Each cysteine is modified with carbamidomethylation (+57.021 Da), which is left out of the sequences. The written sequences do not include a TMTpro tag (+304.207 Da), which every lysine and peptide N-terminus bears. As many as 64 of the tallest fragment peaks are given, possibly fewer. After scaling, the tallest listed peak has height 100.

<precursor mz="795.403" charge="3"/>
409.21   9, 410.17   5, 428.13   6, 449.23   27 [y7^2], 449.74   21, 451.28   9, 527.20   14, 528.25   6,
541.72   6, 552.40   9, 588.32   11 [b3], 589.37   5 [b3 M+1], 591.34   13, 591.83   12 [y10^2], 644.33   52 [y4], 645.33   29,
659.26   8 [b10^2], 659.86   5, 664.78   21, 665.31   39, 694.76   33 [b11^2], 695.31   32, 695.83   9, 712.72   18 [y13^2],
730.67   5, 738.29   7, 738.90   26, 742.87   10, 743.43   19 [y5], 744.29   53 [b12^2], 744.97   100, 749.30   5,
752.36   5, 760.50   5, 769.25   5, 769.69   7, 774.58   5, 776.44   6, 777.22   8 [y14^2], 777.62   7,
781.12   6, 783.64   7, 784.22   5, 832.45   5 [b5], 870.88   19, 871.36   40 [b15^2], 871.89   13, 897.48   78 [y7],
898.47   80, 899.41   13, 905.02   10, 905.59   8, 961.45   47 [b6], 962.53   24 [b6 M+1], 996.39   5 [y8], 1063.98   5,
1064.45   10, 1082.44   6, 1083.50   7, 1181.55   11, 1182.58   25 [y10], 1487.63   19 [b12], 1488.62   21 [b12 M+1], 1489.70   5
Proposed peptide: PGEPFEPGSDAVPGVPWWR [90%]
Modified residues: only the fixed ones | Theoretical neutral mass: 2383.1922 Da | Share of listed intensity explained: 45% | Bonds covered: 9 of 18 | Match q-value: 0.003 | Source protein: Outer membrane protein romA (KY5_7159, A0A291QKX1) | Measured neutral mass: 2383.187 Da | Order not shown by the fragments: P1-E3, P4-F5, P7-S9, P13-G14, P16-R19

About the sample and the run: Species sampled: Streptomyces formicae. Sample details: material: whole-cell biomass; medium: SFM agar; time: 5 days growth. The protein sample was treated with trypsin for digestion. Setup: Orbitrap Eclipse, CID. Fragments were measured at unit resolution, so match them within 0.5 m/z.